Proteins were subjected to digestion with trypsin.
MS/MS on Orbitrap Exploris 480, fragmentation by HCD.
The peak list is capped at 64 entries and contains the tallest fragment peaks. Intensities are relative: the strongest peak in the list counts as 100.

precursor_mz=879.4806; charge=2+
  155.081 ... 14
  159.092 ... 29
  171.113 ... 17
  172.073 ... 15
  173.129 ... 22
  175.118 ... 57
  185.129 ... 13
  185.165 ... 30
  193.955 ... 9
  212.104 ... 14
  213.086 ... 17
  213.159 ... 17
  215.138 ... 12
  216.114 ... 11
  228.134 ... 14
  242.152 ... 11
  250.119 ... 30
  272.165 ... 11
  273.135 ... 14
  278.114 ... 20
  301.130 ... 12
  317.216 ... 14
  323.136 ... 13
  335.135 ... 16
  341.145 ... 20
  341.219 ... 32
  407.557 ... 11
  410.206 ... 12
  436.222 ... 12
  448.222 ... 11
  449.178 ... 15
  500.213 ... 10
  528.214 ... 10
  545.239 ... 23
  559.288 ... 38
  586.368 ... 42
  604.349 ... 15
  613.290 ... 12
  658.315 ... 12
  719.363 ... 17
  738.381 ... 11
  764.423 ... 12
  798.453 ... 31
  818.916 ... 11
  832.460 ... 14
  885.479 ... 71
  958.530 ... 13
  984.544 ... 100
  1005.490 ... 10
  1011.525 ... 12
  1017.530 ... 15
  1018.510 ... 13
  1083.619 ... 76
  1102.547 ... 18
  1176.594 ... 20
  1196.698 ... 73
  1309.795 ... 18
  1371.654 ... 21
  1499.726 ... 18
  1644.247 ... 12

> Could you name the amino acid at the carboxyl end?
The residue is arginine (R).

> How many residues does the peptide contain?
The peptide is 17 residues long.

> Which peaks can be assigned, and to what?
175.118 y1 +R; 586.368 y6; 798.453 y8 +PD; 885.479 y9 +S; 984.544 y10 +V; 1083.619 y11 +V; 1196.698 y12 +L; 1309.795 y13 +L; 278.114 b2 +NY; 335.135 b3 +G; 449.178 b4 +N; 545.239 b5-NH3; 658.315 b6-NH3; 250.119 a2; 172.073 internal GN; 185.165 internal LV-CO; 213.086 internal PD; 213.159 internal LV; 228.134 internal NL; 341.219 internal NLL; 448.222 internal YGNL

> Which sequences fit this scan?
NYGNLLVVSPDVGGVVR (prob. 99%)

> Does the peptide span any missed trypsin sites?
None present.

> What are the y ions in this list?
y1, y6, y8, y9, y10, y11, y12 and y13.